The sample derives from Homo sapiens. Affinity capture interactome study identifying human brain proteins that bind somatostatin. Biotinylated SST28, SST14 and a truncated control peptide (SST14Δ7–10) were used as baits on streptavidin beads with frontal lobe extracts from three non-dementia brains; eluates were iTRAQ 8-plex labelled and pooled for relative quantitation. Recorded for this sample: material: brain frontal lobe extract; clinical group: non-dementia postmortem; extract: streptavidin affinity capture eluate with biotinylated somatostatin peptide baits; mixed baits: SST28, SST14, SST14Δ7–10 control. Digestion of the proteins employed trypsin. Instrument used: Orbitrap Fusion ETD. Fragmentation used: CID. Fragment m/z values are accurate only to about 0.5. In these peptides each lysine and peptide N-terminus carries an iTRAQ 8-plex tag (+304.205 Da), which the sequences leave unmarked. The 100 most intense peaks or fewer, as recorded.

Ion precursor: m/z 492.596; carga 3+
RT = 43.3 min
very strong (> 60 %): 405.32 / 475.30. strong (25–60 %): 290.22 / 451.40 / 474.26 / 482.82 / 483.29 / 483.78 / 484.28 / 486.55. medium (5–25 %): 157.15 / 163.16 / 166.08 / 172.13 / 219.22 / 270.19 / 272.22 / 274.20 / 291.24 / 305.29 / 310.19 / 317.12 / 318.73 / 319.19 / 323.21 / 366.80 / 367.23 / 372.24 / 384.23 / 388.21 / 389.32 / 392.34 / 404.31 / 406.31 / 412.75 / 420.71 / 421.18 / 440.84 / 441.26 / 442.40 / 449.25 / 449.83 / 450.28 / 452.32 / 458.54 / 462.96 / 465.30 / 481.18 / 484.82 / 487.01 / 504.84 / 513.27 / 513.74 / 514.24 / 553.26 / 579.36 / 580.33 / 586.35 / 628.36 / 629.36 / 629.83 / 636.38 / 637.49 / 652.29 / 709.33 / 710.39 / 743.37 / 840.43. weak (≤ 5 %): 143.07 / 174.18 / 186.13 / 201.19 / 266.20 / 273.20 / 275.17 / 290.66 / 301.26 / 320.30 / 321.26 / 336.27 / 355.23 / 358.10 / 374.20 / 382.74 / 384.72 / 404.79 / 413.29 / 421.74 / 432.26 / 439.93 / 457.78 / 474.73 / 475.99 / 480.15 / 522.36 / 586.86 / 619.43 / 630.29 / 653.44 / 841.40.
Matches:
* FAEDEEK (about even)
* SLDM[+15.9949]EEK (less likely)
Precursor neutral mass: 1474.766 Da
Peaks accounted for, assuming the first: 384.23 -> b4++ | 412.75 -> y4++ | 451.40 -> y1+ | 486.55 -> prec-H2O+++ | 652.29 -> b3+ | 653.44 -> b3+ iso1 | 709.33 -> y3+ | 710.39 -> y3+ iso1